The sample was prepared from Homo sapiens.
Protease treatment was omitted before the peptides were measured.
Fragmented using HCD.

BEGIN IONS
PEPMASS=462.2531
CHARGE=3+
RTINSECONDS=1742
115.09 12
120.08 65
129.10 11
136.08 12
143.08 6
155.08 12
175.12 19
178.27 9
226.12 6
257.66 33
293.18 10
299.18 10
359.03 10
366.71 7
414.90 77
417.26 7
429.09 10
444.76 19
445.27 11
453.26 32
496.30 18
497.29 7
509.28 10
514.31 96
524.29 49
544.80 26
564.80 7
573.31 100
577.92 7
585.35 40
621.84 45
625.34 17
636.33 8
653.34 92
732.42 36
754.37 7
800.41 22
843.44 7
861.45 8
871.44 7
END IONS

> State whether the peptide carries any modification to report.
No, none to report.

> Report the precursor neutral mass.
Result 1383.737 Da; calc: (m/z − 1.00728) × 3.

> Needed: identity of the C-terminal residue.
R (arginine).

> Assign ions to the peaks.
y1+ +R 175.12
y3+ +NK 417.26
y4+ +P 514.31
y4++ 257.66
y5+ +A 585.35
y5++ 293.18
y6+ +F 732.42
y6++ 366.71
y7+ +E 861.45
b3+ +RAA 299.18
b5+ +PG 453.26
b6+ +A 524.29
b7+ +E 653.34
b8+ +F 800.41
b9+ +A 871.44
y4-H2O+ 496.30
y4-NH3+ 497.29
y7-H2O+ 843.44
a7+ 625.34
int. AA-CO 115.09
int. AA 143.08
int. PG 155.08
int. APG 226.12
immonium F 120.08

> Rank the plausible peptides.
RAAPGAEFAPNKR
ID confidence: 0.99